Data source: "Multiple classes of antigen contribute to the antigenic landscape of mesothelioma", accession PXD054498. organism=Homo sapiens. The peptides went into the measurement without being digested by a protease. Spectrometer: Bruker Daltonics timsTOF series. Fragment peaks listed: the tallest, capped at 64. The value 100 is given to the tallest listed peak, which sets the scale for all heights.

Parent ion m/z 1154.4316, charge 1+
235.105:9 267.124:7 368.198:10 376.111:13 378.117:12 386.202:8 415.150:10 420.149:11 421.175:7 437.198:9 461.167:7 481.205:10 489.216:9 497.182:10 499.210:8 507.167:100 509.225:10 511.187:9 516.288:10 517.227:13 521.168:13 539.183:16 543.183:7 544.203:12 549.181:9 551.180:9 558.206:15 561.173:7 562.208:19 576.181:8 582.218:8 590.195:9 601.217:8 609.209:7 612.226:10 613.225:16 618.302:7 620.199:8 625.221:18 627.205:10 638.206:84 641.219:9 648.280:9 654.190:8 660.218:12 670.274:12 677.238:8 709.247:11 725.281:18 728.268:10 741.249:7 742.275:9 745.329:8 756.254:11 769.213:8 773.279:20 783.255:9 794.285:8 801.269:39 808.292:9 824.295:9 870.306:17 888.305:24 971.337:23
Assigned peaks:
m/z 267.124: y2 +TF
m/z 517.227: y4 +YS
m/z 648.280: y5 +M
m/z 378.117: b3 +DFD
m/z 507.167: b4 +E
m/z 638.206: b5 +M
m/z 801.269: b6 +Y
m/z 888.305: b7 +S
m/z 499.210: y4-H2O
m/z 620.199: b5-H2O
m/z 783.255: b6-H2O
m/z 870.306: b7-H2O
m/z 971.337: b8-H2O
m/z 235.105: a2
m/z 773.279: a6
m/z 376.111: internal DEM
m/z 511.187: internal EMYS
m/z 539.183: internal DEMY
Suggested sequence: DFDEMYSTF [almost certain, 99%]
PTMs: none | Molecular formula: C52H67N9O19S | Bond coverage: 5 of 8 | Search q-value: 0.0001 | Protein: EMILIN-2 (EMILIN2, Q9BXX0) | Location: 1033-1041 | Species: Homo sapiens | Observed mass: 1153.424 Da